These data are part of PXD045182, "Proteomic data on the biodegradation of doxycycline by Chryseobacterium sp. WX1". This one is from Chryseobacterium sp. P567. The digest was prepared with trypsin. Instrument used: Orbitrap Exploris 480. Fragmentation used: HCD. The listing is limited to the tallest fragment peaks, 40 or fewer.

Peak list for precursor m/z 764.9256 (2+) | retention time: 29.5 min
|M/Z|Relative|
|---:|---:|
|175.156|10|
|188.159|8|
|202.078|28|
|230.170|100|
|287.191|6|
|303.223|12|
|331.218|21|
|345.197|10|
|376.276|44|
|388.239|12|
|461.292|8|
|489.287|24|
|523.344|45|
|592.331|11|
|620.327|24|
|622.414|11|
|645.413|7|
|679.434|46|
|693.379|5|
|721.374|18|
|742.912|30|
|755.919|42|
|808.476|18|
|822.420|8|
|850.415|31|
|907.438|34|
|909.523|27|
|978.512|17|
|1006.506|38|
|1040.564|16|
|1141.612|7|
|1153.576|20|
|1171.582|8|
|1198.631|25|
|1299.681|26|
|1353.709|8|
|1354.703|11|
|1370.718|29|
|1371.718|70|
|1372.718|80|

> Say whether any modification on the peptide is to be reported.
Yes, the peptide has a TMT 6/10/11-plex tag on the N-terminus and a TMT 6/10/11-plex tag on K10.

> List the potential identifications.
[TMT6plex]-TGTMTEGVFK[TMT6plex]
Est. probability: 99%

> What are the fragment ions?
230.17	whole tag
679.43	y4
523.34	y2
376.28	y1
755.92	precursor-H2O 2+
1006.51	b8
907.44	b7
850.42	b6
909.52	y6
1198.63	y9
489.29	b3
620.33	b4
331.22	b1
1153.58	b9
808.48	y5
721.37	b5
978.51	a8
1040.56	y7
388.24	b2
303.22	a1
592.33	a4
622.41	y3
822.42	a6
461.29	a3
1141.61	y8
693.38	a5

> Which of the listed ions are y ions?
y1, y2, y3, y4, y5, y6, y7, y8 and y9.

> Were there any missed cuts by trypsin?
No missed cleavages.

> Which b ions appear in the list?
b1, b2, b3, b4, b5, b6, b7, b8 and b9.